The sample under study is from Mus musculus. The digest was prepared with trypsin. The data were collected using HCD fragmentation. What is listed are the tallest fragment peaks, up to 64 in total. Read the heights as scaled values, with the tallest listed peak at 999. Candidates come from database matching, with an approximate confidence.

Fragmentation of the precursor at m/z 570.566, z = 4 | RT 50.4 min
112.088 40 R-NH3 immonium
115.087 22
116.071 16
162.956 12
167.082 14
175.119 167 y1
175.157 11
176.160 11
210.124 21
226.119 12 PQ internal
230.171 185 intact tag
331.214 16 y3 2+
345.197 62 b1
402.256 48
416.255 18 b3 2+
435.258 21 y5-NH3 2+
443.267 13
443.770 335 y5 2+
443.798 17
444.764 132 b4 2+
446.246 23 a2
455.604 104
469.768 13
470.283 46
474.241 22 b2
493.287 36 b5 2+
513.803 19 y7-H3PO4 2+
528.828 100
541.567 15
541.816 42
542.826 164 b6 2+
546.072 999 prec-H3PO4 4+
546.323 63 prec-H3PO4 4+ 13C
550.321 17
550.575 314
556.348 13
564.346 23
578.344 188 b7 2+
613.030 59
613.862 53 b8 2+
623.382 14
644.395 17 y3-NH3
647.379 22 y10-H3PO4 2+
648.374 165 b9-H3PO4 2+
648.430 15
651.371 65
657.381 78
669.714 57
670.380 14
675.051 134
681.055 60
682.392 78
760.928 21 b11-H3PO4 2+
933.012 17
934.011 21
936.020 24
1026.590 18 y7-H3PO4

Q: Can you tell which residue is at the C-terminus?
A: R, arginine.

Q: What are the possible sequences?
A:
1) [+229.1629]-DEK[+229.1629]GPVAAS[+79.9663]PQK[+229.1629]ER (99%)